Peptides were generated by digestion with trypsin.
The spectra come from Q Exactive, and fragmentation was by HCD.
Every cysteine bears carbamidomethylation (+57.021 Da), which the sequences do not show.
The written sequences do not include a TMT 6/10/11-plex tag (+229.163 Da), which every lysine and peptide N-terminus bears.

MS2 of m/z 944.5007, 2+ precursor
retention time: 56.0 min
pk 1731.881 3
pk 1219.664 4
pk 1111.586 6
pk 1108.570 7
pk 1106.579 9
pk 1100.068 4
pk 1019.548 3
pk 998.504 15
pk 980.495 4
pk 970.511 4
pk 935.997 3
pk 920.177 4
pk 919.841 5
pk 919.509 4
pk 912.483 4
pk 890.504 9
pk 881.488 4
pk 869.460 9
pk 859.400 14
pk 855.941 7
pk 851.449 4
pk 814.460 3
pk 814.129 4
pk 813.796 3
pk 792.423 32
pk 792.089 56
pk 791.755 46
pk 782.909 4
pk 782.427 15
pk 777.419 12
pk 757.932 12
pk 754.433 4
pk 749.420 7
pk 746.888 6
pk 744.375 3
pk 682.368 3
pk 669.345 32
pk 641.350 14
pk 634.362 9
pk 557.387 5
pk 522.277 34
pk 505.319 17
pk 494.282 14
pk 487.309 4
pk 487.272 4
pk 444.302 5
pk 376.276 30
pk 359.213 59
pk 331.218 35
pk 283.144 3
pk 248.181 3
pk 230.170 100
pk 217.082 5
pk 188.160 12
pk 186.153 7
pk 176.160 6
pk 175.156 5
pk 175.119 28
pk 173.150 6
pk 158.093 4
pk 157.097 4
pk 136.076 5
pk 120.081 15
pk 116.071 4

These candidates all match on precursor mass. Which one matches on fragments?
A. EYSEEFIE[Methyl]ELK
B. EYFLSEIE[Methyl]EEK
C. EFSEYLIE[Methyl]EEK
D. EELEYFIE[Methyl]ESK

EYFLSEIE[Methyl]EEK, labeled B.

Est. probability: 0.90
What each peak is: intact tag (230.17) | b1 (359.21) | a1 (331.22) | b2 (522.28) | b3 (669.35) | y1 (376.28) | y2 (505.32) | Imm-F (120.08) | b6 (998.50) | b4 (782.43) | a3 (641.35) | a2 (494.28) | y4 (777.42) | y3 (634.36) | y5 (890.50) | b5 (869.46) | y7 (1106.58) | b7 (1111.59) | Imm-Y (136.08) | int SE (217.08) | b6-H2O (980.50) | y8 (1219.66) | y2-H2O (487.31) | a4 (754.43) | b5-H2O (851.45) | a6 (970.51) | y6 (1019.55) | parent-NH3^2 (936.00)